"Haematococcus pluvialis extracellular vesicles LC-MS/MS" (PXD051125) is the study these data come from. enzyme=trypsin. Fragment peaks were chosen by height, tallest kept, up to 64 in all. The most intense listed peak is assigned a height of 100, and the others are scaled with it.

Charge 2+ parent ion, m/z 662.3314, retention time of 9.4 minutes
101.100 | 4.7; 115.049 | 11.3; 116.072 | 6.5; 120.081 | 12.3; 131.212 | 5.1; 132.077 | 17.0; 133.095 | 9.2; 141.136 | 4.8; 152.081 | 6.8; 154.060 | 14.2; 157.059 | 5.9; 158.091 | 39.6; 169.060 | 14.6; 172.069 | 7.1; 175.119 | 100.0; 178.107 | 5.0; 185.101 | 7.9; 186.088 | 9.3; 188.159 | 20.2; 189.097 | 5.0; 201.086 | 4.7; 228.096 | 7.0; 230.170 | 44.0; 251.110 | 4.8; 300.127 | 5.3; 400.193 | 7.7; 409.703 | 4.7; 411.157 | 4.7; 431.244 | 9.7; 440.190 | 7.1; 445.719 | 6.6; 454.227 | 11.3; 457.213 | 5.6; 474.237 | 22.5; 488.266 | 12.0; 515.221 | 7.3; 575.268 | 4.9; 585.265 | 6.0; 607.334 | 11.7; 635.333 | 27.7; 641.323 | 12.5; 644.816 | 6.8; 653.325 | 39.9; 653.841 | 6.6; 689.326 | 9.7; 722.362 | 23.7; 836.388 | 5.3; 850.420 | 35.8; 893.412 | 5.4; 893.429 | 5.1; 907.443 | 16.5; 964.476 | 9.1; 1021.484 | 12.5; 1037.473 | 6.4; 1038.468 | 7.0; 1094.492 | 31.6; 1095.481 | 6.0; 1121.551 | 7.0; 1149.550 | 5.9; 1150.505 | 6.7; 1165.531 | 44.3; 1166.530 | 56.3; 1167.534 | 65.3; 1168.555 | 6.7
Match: (+229.16)-GGSGFSQGGGQR
Certainty: 0.99
Competing matches: none close
Mods: a TMT 6/10/11-plex tag on the N-terminus
Molecular formula: C51[13C]4H87N18[15N]O19
Calculated mass: 1322.6530 Da
Matched intensity: 55%
Cleavages seen: 10 of 11
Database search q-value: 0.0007
Neutral mass: 1322.648 Da
Order taken from the database: G2-S3
Fragment ions:
- 115.049: internal GG
- 120.081: Imm-F
- 158.091: y1-NH3
- 172.069: internal GGG
- 175.119: y1
- 186.088: internal QG
- 230.170: whole tag
- 300.127: internal QGGG
- 400.193: y4-NH3
- 409.703: y8-H2O 2+
- 431.244: b3
- 457.213: y5-NH3
- 474.237: y5
- 488.266: b4
- 585.265: y6-NH3
- 607.334: a5
- 635.333: b5
- 653.325: precursor-H2O 2+
- 689.326: y7
- 722.362: b6
- 836.388: y8
- 850.420: b7
- 893.429: y9
- 907.443: b8
- 964.476: b9
- 1021.484: b10
- 1037.473: y11
- 1038.468: y11 isotope
- 1121.551: a11
- 1149.550: b11